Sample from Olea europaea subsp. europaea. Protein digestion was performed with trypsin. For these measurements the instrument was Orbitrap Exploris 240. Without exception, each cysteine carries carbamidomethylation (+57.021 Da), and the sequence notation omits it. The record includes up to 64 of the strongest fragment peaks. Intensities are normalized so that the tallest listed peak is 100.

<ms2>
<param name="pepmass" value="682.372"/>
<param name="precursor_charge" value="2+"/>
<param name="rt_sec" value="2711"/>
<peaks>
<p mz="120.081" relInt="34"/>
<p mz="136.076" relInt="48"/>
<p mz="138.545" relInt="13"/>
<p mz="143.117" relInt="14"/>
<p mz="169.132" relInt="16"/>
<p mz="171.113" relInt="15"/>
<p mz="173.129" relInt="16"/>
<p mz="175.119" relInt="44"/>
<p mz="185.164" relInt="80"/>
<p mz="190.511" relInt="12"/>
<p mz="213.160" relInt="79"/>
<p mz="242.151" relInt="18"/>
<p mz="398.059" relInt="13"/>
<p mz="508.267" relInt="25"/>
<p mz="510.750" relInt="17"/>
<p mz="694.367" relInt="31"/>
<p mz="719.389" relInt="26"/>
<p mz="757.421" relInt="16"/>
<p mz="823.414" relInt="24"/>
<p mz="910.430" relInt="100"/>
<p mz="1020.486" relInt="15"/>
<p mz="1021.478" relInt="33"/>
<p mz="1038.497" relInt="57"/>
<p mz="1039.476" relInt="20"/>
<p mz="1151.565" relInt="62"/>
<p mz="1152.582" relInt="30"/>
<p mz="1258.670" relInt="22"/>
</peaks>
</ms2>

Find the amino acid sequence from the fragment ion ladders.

The precursor at m/z 682.372 with charge 2+ has a neutral mass of 1362.729 Da.

Series: y; read from: C-terminus; start: water plus a proton (19.018):
y1 175.119: +156.101 = R
y3 508.267: +333.148 = maybe F + W; order not shown
y5 694.367: +186.100 = maybe S + V; order not shown
y6 823.414: +129.047 = E
y7 910.430: +87.016 = S
y8 1038.497: +128.067 = Q
y9 1151.565: +113.068 = L/I
Interval from the last y ion to the full peptide (MH+): 212.17 = maybe L/I + V; order not shown

b series, read from the N-terminus, starting from a proton (1.007):
b2 213.160: +212.153 = maybe L/I + V; order not shown
b ion 757.421: +544.261 = a stretch that the mass alone does not identify

Between the cleavages of b 757.421 and y 694.367, by the precursor mass: 87.04 = S
Between the cleavages of b 757.421 and y 508.267, by the precursor mass: 99.06 = V

From these steps alone: [212.153 Da]LQSESV[333.148 Da]R. L = Leu or Ile.

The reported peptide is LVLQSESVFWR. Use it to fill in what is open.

212.153 = LV (calculated 212.152)
333.148 = FW (calculated 333.148)
Calculated mass 1362.730 Da; observed 1362.729 Da.

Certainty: very high, 99%
Peak labels:
120.081 → Imm-F
175.119 → y1
185.164 → a2
213.160 → b2
242.151 → LQ internal
508.267 → y3
510.750 → y8-H2O++
694.367 → y5
757.421 → b7
823.414 → y6
910.430 → y7
1020.486 → y8-H2O
1021.478 → y8-NH3
1038.497 → y8
1151.565 → y9